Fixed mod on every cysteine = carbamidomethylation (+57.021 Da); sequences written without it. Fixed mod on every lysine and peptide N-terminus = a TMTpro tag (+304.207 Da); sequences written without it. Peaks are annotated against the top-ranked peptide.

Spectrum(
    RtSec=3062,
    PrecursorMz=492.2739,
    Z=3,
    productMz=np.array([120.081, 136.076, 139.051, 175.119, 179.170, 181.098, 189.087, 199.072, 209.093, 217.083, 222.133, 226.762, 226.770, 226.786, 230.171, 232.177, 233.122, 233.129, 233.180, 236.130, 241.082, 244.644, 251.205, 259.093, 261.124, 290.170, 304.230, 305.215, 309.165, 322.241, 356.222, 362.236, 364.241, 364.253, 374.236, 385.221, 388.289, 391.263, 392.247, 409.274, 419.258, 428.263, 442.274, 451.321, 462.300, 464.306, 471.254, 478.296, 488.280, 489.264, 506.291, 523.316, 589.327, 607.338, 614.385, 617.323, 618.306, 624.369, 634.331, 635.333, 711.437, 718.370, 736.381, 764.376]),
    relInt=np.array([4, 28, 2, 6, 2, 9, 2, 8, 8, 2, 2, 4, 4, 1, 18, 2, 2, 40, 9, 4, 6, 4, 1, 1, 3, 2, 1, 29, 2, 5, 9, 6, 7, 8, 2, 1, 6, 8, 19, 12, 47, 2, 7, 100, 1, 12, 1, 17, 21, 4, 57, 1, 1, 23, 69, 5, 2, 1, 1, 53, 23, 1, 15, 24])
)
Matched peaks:
y1 451.321
y2 614.385
y3 711.437
y3^2+ 356.222
b1 419.258
b2 506.291
b3 635.333
b4 764.376
b2-H2O 488.280
b2-NH3 489.264
b3-H2O 617.323
b3-NH3 618.306
a1 391.263
a2 478.296
a3 607.338
a4 736.381
SE-CO internal 189.087
SE-H2O internal 199.072
SE internal 217.083
PY-CO internal 233.129
EE-H2O internal 241.082
EE internal 259.093
PY internal 261.124
imm Y 136.076
intact tag 305.215
Call: NSEEPYK (98%)
Modified residues: only the fixed ones; Precursor mass error: +2.6 ppm; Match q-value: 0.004; From protein: protein-tyrosine-phosphatase (Ptprd, A0ABK0LD14); Position in protein: 365-371; Neutral mass: 1473.800 Da

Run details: Sample origin: Rattus norvegicus. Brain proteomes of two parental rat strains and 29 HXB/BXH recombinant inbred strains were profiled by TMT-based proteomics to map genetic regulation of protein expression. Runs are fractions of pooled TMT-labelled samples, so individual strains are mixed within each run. Recorded for this sample: material: whole brain. The sample was digested using trypsin. The peptide ions were fragmented by HCD; the mass spectrometer was Orbitrap Fusion.